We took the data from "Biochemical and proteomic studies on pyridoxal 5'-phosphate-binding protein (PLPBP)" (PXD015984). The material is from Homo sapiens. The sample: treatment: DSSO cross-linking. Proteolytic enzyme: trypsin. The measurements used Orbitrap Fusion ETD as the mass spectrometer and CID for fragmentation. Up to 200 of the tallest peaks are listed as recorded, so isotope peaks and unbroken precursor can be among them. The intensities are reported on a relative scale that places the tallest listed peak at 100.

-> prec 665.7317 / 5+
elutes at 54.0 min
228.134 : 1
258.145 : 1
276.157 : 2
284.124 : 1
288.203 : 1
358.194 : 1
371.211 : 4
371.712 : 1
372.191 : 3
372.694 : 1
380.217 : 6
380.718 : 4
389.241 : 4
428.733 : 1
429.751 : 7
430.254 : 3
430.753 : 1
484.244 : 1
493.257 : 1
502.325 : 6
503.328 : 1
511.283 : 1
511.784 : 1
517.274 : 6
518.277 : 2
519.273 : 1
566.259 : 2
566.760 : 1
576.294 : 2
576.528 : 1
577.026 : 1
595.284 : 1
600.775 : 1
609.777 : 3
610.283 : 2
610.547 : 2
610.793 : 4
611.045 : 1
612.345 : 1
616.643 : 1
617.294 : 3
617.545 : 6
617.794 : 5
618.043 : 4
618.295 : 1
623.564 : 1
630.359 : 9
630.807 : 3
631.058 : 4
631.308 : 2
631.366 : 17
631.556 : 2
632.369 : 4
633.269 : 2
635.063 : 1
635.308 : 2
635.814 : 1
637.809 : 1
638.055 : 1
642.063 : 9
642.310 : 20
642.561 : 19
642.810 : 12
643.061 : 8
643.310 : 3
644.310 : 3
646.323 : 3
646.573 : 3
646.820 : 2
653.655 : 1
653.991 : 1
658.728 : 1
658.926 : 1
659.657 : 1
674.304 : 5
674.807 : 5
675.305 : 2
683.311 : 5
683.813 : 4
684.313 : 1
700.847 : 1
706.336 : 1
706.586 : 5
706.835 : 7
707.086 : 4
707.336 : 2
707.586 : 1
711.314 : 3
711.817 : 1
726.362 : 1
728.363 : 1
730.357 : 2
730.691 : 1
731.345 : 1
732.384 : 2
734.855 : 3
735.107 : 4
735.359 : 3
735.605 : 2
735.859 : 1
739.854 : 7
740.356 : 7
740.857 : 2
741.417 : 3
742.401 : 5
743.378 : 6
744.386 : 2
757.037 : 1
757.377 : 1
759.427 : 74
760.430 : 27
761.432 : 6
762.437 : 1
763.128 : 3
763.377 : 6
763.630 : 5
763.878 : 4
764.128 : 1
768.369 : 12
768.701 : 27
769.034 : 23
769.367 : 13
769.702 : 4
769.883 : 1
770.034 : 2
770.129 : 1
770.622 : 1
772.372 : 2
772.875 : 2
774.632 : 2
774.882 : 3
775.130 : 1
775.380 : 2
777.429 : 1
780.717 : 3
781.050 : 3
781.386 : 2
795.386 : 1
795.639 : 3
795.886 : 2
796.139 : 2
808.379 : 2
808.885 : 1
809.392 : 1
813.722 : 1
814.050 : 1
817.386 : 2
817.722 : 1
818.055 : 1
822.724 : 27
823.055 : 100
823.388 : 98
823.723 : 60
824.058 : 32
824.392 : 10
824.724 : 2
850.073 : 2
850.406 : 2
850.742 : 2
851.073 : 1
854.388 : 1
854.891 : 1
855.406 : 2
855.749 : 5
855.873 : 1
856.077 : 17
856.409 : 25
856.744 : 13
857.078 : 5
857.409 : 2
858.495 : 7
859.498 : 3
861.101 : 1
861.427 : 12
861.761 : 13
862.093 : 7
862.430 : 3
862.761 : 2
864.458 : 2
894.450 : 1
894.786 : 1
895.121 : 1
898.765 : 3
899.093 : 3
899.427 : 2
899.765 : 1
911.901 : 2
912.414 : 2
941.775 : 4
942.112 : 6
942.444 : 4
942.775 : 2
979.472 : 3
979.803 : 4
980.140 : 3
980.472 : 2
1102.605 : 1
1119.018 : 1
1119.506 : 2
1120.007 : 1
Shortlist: {"TKPADMVIEAYGHGQRTFGENYVQELLEK as its M+1 isotope": 0.60, "TKPADMVIEAYGHGQRTFGEN[Deamidated]YVQELLEK": 0.15, "TKPADMVIEAYGHGQ[Deamidated]RTFGENYVQELLEK": 0.15, "another sequence or form": 0.10}
Annotation, assuming the first: y2-H2O at 258.145, y2 at 276.157, PAD internal at 284.124, y6-H2O(2+) at 371.211, y6-H2O(2+) 13C at 371.712, b7(2+) at 372.191, b7(2+) 13C at 372.694, y6(2+) at 380.217, y6(2+) 13C at 380.718, y3 at 389.241, b8(2+) at 428.733, y7(2+) at 429.751, y7(2+) 13C at 430.254, y7(2+) 13C2 at 430.753, b9(2+) at 493.257, y4 at 502.325, y4 13C at 503.328, y8(2+) at 511.283, y8(2+) 13C at 511.784, y5 at 631.366, y5 13C at 632.369, b6 at 644.310, b20(3+) at 730.357, b20(3+) 13C at 730.691, y6-H2O at 741.417, y6-NH3 at 742.401, b7 at 743.378, b7 13C at 744.386, y6 at 759.427, y6 13C at 760.430, y6 13C2 at 761.432, y6 13C3 at 762.437, b21(3+) at 768.369, b21(3+) 13C at 768.701, b21(3+) 13C2 at 769.034, b21(3+) 13C3 at 769.367, b22(3+) at 822.724, b22(3+) 13C at 823.055, b22(3+) 13C2 at 823.388, b22(3+) 13C3 at 823.723, b23(3+) at 855.749, b23(3+) 13C at 856.077, b23(3+) 13C2 at 856.409, b23(3+) 13C3 at 856.744, y7 at 858.495, y7 13C at 859.498, y22(3+) at 861.101